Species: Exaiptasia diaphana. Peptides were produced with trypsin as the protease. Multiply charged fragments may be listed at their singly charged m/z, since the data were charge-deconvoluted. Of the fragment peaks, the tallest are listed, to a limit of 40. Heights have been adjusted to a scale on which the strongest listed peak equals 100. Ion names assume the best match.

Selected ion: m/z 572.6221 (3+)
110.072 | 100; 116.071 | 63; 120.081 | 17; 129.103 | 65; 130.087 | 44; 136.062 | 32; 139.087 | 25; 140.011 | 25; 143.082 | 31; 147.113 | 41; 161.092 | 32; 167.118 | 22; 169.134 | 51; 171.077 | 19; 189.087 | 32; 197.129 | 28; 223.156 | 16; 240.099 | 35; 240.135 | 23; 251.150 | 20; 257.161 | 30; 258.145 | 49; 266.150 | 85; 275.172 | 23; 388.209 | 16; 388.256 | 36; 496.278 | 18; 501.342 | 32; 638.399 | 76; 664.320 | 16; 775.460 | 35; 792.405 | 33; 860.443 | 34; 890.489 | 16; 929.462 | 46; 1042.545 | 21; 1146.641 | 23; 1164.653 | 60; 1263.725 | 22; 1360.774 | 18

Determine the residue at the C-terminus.
Lysine, symbol K.

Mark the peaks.
- 147.11: y1
- 275.17: y2
- 388.26: y3
- 501.34: y4
- 638.40: y5
- 775.46: y6
- 1164.65: y9
- 1263.73: y10
- 1360.77: y11
- 189.09: b2
- 129.10: y1-H2O
- 130.09: y1-NH3
- 257.16: y2-H2O
- 258.15: y2-NH3
- 1146.64: y9-H2O
- 171.08: b2-H2O
- 161.09: a2
- 169.13: int PV-CO
- 197.13: int PV
- 223.16: int LH-CO
- 251.15: int LH
- 388.21: int LHH
- 110.07: imm H
- 120.08: imm F

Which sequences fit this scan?
STS[Phospho]PVEFLHHIIQK
Chance of being right: 85%
Alternative assignments: S[Phospho]TSPVEFLHHIIQK (confidence 5%); ST[Phospho]SPVEFLHHIIQK (confidence 5%)
Positional isomers that this scan does not fully resolve.

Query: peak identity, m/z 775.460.
The signal at m/z 775.460 is annotated y6: the last 6 residues (HHIIQK), charge 1+.

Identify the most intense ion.
Peak m/z 110.072 -> imm H: the immonium ion of histidine.

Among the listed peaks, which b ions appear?
b2.